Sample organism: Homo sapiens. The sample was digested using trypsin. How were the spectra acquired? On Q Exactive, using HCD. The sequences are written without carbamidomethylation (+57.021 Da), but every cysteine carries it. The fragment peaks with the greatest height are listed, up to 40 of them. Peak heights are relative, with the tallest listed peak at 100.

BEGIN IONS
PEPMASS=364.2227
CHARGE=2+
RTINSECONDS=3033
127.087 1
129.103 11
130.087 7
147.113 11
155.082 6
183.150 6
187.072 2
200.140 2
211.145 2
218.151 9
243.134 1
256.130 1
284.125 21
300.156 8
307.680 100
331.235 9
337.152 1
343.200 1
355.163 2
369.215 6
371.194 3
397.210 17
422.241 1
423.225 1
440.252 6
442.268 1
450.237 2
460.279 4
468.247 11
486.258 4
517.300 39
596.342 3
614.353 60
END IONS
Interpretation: LPGELAK [secure]
PTMs: none
Molecular formula: C33H58N8O10
Monoisotopic mass: 726.4276 Da
Intensity explained: 94%
Measured neutral mass: 726.431 Da
Termini: one end was not made by the enzyme
Annotation: 307.680 y(6)++, 614.353 y(6), 517.300 y(5), 284.125 PGE internal, 397.210 b(4), 129.103 y(1)-H2O, 468.247 PGELA internal, 147.113 y(1), 331.235 y(3), 218.151 y(2), 300.156 GEL internal, 130.087 y(1)-NH3, 183.150 a(2), 369.215 a(4), 155.082 PG internal, 460.279 y(4), 371.194 GELA internal, 596.342 y(6)-H2O, 211.145 b(2), 187.072 GE internal, 200.140 y(2)-H2O, 442.268 y(4)-H2O, 243.134 EL internal, 127.087 PG-CO internal